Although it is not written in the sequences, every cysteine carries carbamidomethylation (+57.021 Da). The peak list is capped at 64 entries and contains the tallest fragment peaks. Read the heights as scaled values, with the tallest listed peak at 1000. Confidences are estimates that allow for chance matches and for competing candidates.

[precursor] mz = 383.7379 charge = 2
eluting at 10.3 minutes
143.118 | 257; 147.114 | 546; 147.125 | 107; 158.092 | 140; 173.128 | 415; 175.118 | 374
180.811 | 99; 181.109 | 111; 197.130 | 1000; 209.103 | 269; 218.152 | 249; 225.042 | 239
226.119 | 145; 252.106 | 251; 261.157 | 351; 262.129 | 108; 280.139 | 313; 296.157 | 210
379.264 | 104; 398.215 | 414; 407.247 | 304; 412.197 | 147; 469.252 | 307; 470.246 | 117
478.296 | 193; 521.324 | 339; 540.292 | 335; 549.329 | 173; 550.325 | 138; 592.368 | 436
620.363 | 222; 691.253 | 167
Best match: RLHAAAK (confidence 95%)
Molecular formula: C33H59N13O8 | Theoretical neutral mass: 765.4610 Da | Explained intensity: 26% | Backbone bonds with an ion: 4 of 6 | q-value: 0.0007 | Protein: Methyl-branched alkylpyrone synthesis polyketide synthase-like Pks11 (pks11, P9WPF3) | Protein's organism: Mycobacterium tuberculosis | Measured neutral mass: 765.461 Da
Peak labels: y1 = 147.114 | a6 = 592.368 | b3 = 407.247 | y2 = 218.152 | b6 = 620.363 | b4 = 478.296 | b5 = 549.329 | a3 = 379.264

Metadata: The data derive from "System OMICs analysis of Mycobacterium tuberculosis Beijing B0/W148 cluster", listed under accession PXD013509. Sample from Mycobacterium tuberculosis. Cells grown statically in Middlebrook 7H9 with OADC, bead-beating lysis, SDS/DTT, 1D SDS-PAGE, in-gel trypsin digestion (fractionated or total load), C18 cleanup; nano-LC C18 with Q Exactive HF, data-dependent top-25 HCD. For digestion, trypsin was used.